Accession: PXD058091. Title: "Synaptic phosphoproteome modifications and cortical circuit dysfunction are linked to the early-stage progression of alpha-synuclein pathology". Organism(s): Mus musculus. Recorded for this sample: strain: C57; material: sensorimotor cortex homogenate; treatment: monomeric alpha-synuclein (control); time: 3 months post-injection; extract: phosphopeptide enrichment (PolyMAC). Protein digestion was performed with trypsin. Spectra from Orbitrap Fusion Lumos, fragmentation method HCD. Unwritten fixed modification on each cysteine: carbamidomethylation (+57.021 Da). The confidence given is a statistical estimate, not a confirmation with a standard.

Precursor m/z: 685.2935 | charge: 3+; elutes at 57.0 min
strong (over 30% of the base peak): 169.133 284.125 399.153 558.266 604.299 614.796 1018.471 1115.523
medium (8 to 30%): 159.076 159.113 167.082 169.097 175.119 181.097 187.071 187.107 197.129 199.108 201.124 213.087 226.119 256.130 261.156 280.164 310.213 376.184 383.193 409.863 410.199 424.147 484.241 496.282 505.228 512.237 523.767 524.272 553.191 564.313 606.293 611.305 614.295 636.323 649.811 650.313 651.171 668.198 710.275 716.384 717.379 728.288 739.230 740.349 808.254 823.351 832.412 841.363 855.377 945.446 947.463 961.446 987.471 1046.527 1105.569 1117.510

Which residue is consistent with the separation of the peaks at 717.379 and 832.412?
Difference 115.033, in line with aspartate (D) (residue mass 115.027).

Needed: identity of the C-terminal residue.
Lysine, symbol K.

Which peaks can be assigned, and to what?
159.076 AS internal, 187.071 GE internal, 201.124 SL internal, 261.156 y2, 284.125 PGE internal, 376.184 y3, 399.153 PGED internal, 505.228 y4, 512.237 PGEDI internal, 558.266 y10^2, 604.299 y5, 606.293 y11-NH3^2, 611.305 PGEDIV internal, 649.811 y12-NH3^2, 651.171 b5-NH3, 668.198 b5, 717.379 y6, 728.288 b7-H3PO4, 739.230 b6, 808.254 b7-H2O, 832.412 y7, 841.363 b8-H3PO4, 961.446 y8, 1018.471 y9, 1115.523 y10

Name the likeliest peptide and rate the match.
QNS[Phospho]EEASLPGEDIVEDNK - confident

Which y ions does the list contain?
y2, y3, y4, y5, y6, y7, y8, y9 and y10.